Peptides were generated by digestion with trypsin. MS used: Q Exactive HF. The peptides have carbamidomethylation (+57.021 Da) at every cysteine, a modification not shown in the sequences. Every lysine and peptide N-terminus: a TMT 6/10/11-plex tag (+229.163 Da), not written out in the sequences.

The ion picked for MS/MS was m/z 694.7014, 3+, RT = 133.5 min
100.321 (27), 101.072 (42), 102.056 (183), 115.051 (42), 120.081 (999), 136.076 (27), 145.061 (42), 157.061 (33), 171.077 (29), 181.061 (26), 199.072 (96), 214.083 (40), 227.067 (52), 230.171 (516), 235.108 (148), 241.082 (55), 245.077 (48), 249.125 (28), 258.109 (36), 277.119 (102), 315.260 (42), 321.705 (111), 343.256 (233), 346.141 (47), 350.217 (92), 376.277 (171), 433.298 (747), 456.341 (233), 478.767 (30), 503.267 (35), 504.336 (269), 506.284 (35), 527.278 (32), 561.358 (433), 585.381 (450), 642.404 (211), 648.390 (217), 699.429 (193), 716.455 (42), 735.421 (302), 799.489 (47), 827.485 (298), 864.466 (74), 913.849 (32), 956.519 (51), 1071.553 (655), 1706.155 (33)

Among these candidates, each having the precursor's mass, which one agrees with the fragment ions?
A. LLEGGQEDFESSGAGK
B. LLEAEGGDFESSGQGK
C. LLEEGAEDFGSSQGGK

Option: A; peptide: LLEGGQEDFESSGAGK.

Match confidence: 99%
Fragment annotation: 101.072 imm(Q), 102.056 imm(E), 115.051 GG internal, 120.081 imm(F), 145.061 SG internal, 227.067 ED-H2O internal, 230.171 tag ion, 245.077 ED internal, 249.125 FE-CO internal, 258.109 QE internal, 277.119 FE internal, 315.260 a1, 343.256 b1, 376.277 y1, 433.298 y2, 456.341 b2, 504.336 y3, 561.358 y4, 585.381 b3, 642.404 b4, 648.390 y5, 699.429 b5, 735.421 y6, 799.489 a6, 827.485 b6, 864.466 y7, 956.519 b7, 1071.553 b8